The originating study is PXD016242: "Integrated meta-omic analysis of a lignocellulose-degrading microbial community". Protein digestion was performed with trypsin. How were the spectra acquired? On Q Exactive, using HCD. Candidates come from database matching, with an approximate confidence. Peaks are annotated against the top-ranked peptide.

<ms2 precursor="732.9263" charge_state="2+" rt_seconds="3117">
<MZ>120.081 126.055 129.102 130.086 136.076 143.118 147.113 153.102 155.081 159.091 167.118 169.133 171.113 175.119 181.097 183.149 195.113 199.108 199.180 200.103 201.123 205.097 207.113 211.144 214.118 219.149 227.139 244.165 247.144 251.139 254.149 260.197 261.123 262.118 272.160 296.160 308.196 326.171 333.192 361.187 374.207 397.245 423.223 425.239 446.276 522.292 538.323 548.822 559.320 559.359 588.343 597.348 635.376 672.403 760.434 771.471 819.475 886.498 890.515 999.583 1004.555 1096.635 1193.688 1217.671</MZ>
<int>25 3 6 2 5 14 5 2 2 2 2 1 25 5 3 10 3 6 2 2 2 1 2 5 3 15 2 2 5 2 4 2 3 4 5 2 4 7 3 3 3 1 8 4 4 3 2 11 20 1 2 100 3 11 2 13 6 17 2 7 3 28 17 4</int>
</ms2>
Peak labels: {"y1": 175.119, "y5": 559.320, "y6": 672.403, "y7": 771.471, "y8": 886.498, "y9": 999.583, "y10": 1096.635, "y10 2+": 548.822, "y11": 1193.688, "y11 2+": 597.348, "b2": 171.113, "b3": 272.160, "y11-H2O 2+": 588.343, "b2-H2O": 153.102, "b3-H2O": 254.149, "a2": 143.118, "a3": 244.165, "int(PP-CO)": 167.118, "int(TP-H2O)": 181.097, "int(PI-CO)": 183.149, "int(PP)": 195.113, "int(TP)": 199.108, "int(SL)": 201.123, "int(PI)": 211.144, "int(TPP)": 296.160, "int(PPI)": 308.196, "int(PID)": 326.171, "int(VLPS)": 397.245, "int(PPID)": 423.223, "int(PIDV)": 425.239, "int(PPIDV)": 522.292, "int(PIDVL)": 538.323, "int(PPIDVL)": 635.376}
Proposed peptide: GITPPIDVLPSLSR
Assignment confidence: 99%
Formula: C66H113N17O20
Mass error: +2.2 ppm
Matched intensity: 73%
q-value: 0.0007
From protein: V-type ATP synthase beta chain (atpB, L7VP93)
Residues: 337-350
Species: Thermoclostridium stercorarium
Residues the ladder does not order: G1-I2, P10-S13